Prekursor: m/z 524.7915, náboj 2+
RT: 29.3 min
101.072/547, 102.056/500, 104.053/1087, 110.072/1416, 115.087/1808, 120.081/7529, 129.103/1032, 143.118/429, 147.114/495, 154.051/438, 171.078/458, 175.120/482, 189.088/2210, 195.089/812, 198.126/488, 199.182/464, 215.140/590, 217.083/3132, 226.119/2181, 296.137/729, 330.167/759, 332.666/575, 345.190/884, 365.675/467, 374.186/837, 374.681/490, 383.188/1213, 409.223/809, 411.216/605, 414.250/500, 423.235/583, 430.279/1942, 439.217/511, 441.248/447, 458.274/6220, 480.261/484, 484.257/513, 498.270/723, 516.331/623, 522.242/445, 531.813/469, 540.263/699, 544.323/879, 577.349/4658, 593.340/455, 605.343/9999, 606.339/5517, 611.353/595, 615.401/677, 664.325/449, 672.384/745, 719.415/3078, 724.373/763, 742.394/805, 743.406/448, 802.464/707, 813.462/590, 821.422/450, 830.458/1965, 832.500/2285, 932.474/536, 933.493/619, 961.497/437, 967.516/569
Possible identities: {"SEILSQMLK": "very strong, 98%"}
Modified residues: none; Elemental formula: C45H81N11O15S; Calculated mass: 1047.5634 Da; Cleavages seen: 4 of 8; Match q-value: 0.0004; Order not fixed by the main ion series: S1-E2, S5-L8
Peak labels: {"y5": 606.339, "b2": 217.083, "y6": 719.415, "y7": 832.500, "a2": 189.088, "imm M": 104.053, "y1-H2O": 129.103, "b3": 330.167, "imm Q": 101.072, "imm E": 102.056, "y1": 147.114}

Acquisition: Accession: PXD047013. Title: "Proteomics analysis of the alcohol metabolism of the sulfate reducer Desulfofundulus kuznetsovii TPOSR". The sample analysed here came from Desulfofundulus sp. TPOSR. Protease used: trypsin. Spectra from Orbitrap Exploris 480, fragmentation method HCD.